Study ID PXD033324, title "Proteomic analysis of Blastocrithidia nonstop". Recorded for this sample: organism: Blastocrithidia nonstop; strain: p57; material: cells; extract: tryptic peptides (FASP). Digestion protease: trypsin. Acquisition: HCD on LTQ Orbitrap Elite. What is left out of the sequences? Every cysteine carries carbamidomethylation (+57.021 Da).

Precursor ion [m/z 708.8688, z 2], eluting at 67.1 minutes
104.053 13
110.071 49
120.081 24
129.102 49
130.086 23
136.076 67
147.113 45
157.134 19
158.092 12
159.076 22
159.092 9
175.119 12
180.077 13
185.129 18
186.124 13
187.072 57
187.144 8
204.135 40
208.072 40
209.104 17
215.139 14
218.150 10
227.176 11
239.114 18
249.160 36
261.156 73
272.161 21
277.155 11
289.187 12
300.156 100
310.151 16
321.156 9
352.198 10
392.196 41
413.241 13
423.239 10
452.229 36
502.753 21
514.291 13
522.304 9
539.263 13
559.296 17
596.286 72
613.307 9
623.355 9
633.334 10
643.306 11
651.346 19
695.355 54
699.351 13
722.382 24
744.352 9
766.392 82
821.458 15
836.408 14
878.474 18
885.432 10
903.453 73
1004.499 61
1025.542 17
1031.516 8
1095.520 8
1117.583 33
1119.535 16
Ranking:
  DAILTHAVGFMGGK - 99%
Modifications: none | Formula: C63H101N17O18S | Theoretical neutral mass: 1415.7231 Da | Precursor mass error: -0.1 ppm | Matched intensity: 80% | Cleavages seen: 12 of 13 | Neutral mass: 1415.723 Da | Residues the ladder does not order: D1-A2
Annotation: 104.053: immonium M, 110.071: immonium H, 120.081: immonium F, 129.102: y1-H2O, 130.086: y1-NH3, 147.113: y1, 157.134: AI-CO internal, 159.076: a2, 185.129: AI internal, 186.124: y2-H2O, 187.072: b2, 187.144: LT-CO internal, 204.135: y2, 209.104: HA internal, 215.139: LT internal, 227.176: IL internal, 239.114: TH internal, 261.156: y3, 272.161: a3, 300.156: b3, 310.151: THA internal, 352.198: LTH internal, 392.196: y4, 413.241: b4, 423.239: LTHA internal, 452.229: y9++, 502.753: y10++, 514.291: b5, 539.263: y5, 559.296: y11++, 596.286: y6, 623.355: a6, 633.334: b6-H2O, 651.346: b6, 695.355: y7, 722.382: b7, 766.392: y8, 821.458: b8, 878.474: b9, 903.453: y9, 1004.499: y10, 1025.542: b10, 1117.583: y11